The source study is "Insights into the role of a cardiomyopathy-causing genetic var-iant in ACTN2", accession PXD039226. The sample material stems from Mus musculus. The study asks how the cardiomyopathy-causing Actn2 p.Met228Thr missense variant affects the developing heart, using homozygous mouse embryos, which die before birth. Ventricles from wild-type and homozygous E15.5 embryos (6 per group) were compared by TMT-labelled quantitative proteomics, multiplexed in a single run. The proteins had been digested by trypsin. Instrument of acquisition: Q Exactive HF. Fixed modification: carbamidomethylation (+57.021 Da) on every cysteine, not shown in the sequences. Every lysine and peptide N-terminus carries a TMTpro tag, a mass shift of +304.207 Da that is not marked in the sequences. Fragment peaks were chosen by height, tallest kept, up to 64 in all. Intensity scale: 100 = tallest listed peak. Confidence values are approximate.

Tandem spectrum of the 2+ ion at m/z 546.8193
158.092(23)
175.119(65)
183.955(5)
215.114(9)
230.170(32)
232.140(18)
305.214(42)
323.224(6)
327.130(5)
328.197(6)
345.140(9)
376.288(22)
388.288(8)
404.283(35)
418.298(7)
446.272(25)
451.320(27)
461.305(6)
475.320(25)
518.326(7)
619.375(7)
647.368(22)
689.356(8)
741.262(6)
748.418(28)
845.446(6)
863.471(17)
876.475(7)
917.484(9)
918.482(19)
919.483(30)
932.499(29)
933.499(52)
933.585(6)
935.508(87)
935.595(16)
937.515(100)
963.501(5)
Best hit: VGGETLGR [high, 99%]
Modifications: only the fixed ones; Calculated mass: 1091.6260 Da; Error: -1.8 ppm; Explained intensity: 40%; Residues the ladder does not order: none
Interpreted peaks:
158.092(23) <y1-NH3>
175.119(65) <y1>
183.955(5) <?>
215.114(9) <y2-NH3>
230.170(32) <?>
232.140(18) <y2>
305.214(42) <cleaved tag>
323.224(6) <?>
327.130(5) <?>
328.197(6) <y3-NH3>
345.140(9) <int GGET>
376.288(22) <a1>
388.288(8) <?>
404.283(35) <b1>
418.298(7) <?>
446.272(25) <y4>
451.320(27) <?>
461.305(6) <b2>
475.320(25) <?>
518.326(7) <b3>
619.375(7) <a4>
647.368(22) <b4>
689.356(8) <y7>
741.262(6) <?>
748.418(28) <b5>
845.446(6) <?>
863.471(17) <?>
876.475(7) <?>
917.484(9) <?>
918.482(19) <?>
919.483(30) <?>
932.499(29) <?>
933.499(52) <?>
933.585(6) <?>
935.508(87) <?>
935.595(16) <?>
937.515(100) <?>
963.501(5) <?>